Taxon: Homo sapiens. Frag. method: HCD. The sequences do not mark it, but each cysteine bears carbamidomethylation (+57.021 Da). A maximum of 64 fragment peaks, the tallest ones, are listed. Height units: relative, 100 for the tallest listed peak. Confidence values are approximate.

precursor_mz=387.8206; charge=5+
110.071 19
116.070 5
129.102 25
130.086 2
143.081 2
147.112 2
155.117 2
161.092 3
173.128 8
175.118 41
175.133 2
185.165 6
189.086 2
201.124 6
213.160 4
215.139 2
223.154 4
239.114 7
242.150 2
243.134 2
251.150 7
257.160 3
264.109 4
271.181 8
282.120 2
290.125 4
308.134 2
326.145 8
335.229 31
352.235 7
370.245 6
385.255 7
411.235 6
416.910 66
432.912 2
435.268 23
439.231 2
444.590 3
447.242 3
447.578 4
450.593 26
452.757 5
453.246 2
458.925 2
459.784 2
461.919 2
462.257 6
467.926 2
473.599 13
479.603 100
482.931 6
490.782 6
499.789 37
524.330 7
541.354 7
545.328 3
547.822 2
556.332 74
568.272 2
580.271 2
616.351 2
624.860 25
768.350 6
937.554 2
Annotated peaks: 175.118: y1 | 541.354: y4 | 271.181: y4^2 | 335.229: y5^2 | 435.268: y7^2 | 499.789: y8^2 | 556.332: y9^2 | 624.860: y10^2 | 416.910: y10^3 | 450.593: y11^3 | 479.603: y12^3 | 524.330: y4-17 | 490.782: y8-18^2 | 547.822: y9-17^2 | 616.351: y10-17^2 | 161.092: internal ST-28 | 173.128: internal SL-28 | 189.086: internal ST | 201.124: internal SL | 215.139: internal LE-28 | 223.154: internal HL-28 | 239.114: internal TH | 243.134: internal LE | 251.150: internal HL | 308.134: internal STH-18 | 326.145: internal STH | 439.231: internal LSTH | 110.071: imm. H
Assignment: [+42.0106]-KQSLSTHLEAEKPLRR
Match probability: 98%
Calculated monoisotopic mass: 1934.0698 Da
Mass error: -1.6 ppm
Order taken from the database: K1-L4, A10-E11, P13-R15